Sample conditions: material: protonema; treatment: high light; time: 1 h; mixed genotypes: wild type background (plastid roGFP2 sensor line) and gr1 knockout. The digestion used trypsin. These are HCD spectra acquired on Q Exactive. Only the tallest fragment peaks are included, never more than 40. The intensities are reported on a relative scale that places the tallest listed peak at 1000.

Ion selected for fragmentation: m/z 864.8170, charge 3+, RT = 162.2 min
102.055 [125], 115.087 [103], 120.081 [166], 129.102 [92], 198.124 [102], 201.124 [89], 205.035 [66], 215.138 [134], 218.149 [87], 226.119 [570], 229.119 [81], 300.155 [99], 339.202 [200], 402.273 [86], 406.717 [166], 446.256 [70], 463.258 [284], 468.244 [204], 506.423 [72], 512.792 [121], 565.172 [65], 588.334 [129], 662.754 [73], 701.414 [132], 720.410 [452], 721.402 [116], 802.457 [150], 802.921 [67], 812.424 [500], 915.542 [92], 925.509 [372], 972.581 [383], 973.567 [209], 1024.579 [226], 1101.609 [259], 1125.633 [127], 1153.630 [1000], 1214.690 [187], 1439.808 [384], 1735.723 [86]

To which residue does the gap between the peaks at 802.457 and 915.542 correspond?
The gap comes to 113.085. The residue that fits is leucine or isoleucine (L/I), residue mass 113.084.

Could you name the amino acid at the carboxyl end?
K, that is, lysine.

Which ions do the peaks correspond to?
102.055  immonium E
129.102  y1-H2O
198.124  internal PQ-CO
201.124  y2-NH3
215.138  internal LT
218.149  y2
226.119  internal PQ
229.119  internal VE
300.155  internal LEG
339.202  internal PQL
402.273  y4
406.717  b8++
463.258  b9++
468.244  internal EPQL
512.792  b10++
588.334  y6
701.414  y7
720.410  y14++
802.457  y8
812.424  b8
915.542  y9
925.509  b9
972.581  y10
1024.579  b10
1101.609  y11
1153.630  b11
1214.690  y12
1439.808  y14

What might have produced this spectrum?
RPSAVTAEIVEPQLEGLTIGEALAK
Assignment confidence: confident, 99%
Other candidates: none found